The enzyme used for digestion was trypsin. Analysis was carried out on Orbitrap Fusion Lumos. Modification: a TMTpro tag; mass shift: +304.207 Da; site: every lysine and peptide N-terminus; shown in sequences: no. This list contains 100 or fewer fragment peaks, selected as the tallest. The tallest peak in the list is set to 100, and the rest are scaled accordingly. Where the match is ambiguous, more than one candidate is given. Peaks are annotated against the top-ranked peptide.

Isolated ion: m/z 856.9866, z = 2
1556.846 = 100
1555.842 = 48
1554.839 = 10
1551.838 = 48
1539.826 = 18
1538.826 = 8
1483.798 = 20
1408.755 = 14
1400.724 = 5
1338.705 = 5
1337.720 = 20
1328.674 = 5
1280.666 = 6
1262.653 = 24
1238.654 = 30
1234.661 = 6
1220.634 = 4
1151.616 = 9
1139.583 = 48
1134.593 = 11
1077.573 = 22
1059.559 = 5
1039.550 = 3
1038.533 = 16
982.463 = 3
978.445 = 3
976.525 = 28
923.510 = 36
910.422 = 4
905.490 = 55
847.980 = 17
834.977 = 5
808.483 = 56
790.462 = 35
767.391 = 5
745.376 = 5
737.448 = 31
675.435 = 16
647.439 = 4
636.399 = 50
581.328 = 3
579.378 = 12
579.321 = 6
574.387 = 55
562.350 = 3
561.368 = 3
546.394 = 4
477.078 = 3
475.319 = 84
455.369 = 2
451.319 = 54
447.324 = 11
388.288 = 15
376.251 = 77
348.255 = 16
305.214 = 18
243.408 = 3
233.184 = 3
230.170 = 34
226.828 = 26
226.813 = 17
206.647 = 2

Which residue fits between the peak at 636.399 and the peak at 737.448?
That is a gap of 101.049, so it matches threonine (T) (residue mass 101.048).

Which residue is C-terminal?
K, that is, lysine.

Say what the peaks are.
451.319 (y1), 579.378 (y2), 636.399 (y3), 737.448 (y4), 808.483 (y5), 923.510 (y6), 1038.533 (y7), 1139.583 (y8), 1238.654 (y9), 1337.720 (y10), 376.251 (b1), 475.319 (b2), 574.387 (b3), 675.435 (b4), 790.462 (b5), 905.490 (b6), 976.525 (b7), 1077.573 (b8), 1134.593 (b9), 1262.653 (b10), 561.368 (y2-H2O), 562.350 (y2-NH3), 1220.634 (y9-H2O), 1059.559 (b8-H2O), 348.255 (a1), 447.324 (a2), 546.394 (a3), 647.439 (a4), 1234.661 (a10), 847.980 (parent-H2O++), 305.214 (intact tag)

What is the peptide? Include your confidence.
1) AVVTDDATGQK: 0.99

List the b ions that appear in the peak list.
b1, b2, b3, b4, b5, b6, b7, b8, b9 and b10.